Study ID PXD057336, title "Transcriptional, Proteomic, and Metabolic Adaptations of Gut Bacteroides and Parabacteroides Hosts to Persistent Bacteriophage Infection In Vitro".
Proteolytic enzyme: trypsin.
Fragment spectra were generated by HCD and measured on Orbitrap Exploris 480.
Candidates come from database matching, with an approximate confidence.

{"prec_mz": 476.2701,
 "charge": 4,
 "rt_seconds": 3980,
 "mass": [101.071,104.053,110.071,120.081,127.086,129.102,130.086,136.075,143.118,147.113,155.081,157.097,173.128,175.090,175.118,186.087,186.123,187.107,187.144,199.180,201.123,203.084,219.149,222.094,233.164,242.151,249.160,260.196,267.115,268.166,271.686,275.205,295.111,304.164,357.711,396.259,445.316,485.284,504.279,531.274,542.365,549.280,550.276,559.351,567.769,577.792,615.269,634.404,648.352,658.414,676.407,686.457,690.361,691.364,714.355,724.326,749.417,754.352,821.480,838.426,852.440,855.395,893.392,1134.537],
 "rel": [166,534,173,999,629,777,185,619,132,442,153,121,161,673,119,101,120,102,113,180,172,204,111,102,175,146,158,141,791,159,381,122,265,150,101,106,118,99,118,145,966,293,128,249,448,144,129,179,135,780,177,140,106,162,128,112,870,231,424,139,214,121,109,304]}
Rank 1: IQFREMASNGLIPGIKK
Conf.: probable
Close rivals: none close
Molecular formula: C85H144N24O23S
Error: -2.3 ppm
Intensity explained: 35%
Source protein: Small ribosomal subunit protein uS14 (rpsN, A0A6N2REK5)
Location: 80-96
Species: Bacteroides intestinalis
Annotation:
ion	m/z
y1	147.113
y2	275.205
y4	445.316
y5	542.365
y5²⁺	271.686
b2	242.151
b10	1134.537
b10²⁺	567.769
y1-H2O	129.102
y1-NH3	130.086
int IPG	268.166
int PGIK	396.259
immonium Q	101.071
immonium M	104.053
immonium F	120.081